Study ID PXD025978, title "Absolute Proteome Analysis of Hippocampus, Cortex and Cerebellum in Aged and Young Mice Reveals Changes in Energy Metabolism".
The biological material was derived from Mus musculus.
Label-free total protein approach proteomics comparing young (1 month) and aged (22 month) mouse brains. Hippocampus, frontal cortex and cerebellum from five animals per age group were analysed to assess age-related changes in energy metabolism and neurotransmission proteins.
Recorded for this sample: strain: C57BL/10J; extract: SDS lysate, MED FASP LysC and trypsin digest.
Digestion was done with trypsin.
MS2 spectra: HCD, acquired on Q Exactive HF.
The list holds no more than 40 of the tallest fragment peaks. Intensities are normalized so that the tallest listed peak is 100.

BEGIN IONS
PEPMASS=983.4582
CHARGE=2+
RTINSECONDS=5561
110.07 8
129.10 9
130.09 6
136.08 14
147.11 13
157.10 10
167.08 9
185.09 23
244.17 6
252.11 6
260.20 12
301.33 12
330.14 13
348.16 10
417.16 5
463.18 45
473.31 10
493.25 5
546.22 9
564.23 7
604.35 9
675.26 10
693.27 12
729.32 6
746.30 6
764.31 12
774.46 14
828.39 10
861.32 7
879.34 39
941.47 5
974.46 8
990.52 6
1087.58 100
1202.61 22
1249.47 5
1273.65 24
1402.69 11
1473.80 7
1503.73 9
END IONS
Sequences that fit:
  PSYDTEADPSEGLMNVLK 99%
Modifications: none
Theoretical neutral mass: 1964.9037 Da
Precursor mass error: -1.0 ppm
Share of listed intensity explained: 88%
Species: Mus musculus
Order not shown by the fragments: P1-S2, S10-E11, N15-V16
Peaks accounted for: 147.11 is y1; 260.20 is y2; 473.31 is y4; 604.35 is y5; 774.46 is y7; 990.52 is y9; 1087.58 is y10; 1202.61 is y11; 1273.65 is y12; 1402.69 is y13; 1503.73 is y14; 185.09 is b2; 348.16 is b3; 463.18 is b4; 564.23 is b5; 693.27 is b6; 764.31 is b7; 879.34 is b8; 1249.47 is b12; 129.10 is y1-H2O; 130.09 is y1-NH3; 167.08 is b2-H2O; 330.14 is b3-H2O; 546.22 is b5-H2O; 675.26 is b6-H2O; 746.30 is b7-H2O; 861.32 is b8-H2O; 157.10 is a2; 974.46 is precursor-H2O^2; 417.16 is DTEA internal; 136.08 is immonium Y